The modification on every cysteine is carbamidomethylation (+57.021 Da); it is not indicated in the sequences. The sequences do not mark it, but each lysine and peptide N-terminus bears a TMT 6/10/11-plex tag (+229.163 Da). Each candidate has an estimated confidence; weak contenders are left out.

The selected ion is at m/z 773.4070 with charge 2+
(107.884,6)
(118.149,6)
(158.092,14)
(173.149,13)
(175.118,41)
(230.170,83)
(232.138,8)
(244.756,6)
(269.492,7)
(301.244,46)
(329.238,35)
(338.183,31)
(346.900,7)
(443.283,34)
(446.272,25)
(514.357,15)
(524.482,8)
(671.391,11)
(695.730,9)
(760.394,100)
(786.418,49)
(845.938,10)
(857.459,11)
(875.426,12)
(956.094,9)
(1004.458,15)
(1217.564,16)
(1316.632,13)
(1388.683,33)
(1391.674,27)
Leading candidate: VNVEDAGGETLGR (0.99)
PTMs: only the fixed ones | Theoretical neutral mass: 1544.7997 Da | Precursor error: -0.2 ppm | Intensity explained: 74% | Cleavages seen: 9 of 12 | Neutral mass: 1544.799 Da | Order not fixed by the main ion series: G7-E9, T10-L11
Annotated peaks: y1-NH3 = 158.092, y1 = 175.118, whole tag = 230.170, y2 = 232.138, a1 = 301.244, b1 = 329.238, b2 = 443.283, y4 = 446.272, a3 = 514.357, b4 = 671.391, y8 = 760.394, b5 = 786.418, b6 = 857.459, y9 = 875.426, y10 = 1004.458, y12 = 1217.564

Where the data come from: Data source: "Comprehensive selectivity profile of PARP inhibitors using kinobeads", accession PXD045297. Species: Homo sapiens. Experimental condition: material: lysate mix of HEK293, K-562, HepG2 cells and placenta; method: kinobeads pull-down, TMT labelled. enzyme=trypsin.